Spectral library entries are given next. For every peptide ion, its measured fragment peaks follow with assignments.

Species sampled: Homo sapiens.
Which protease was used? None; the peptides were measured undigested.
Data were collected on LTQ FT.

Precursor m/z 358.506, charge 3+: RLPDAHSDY
341.0171(100),217.1430(95),
288.0065(28),136.0754(24) Imm-Y,
573.0044(18),482.2706(17) b4,
110.0710(16) Imm-H,553.3085(14) b5,
324.9863(9),571.0123(9),
129.1021(8),270.1914(7) b2,
344.9757(7),125.0959(6),
242.1967(6) a2,197.1282(6),
285.0977(5),361.0255(5),
343.0171(5),165.0542(5),
243.0866(5),120.0806(4),
271.1281(4),114.1023(4),
411.1621(4),209.1029(3),
540.9443(3),330.2138(3),
119.0489(3),182.0810(3) y1,
200.0916(3),133.0860(3),
278.0985(3),225.1706(3),
342.9925(3),271.9752(3),
1073.6812(3),331.6886(3),
134.0444(3),340.2444(3),
932.0702(2),340.1403(2),
345.6879(2) b6++,299.1591(2),
446.7157(2) b8++,323.1691(2),
565.6686(2),285.0096(2),
465.2483(2) b4-NH3,155.0103(2),
113.0593(2),341.1805(2),
448.2333(2),129.0541(2),
157.1078(2),325.9856(2),
389.2029(2) b7++,284.2672(2),
308.0899(2),251.1275(2),
462.1948(2),157.1331(2),
201.9920(2),322.6838(2),
115.0861(2),173.0808(2),
185.1633(2),196.4008(2),
191.0590(2),269.2405(2),
201.0343(1),285.0787(1),
177.0912(1),114.7220(1),
113.8595(1)
Conf.: very high, 99%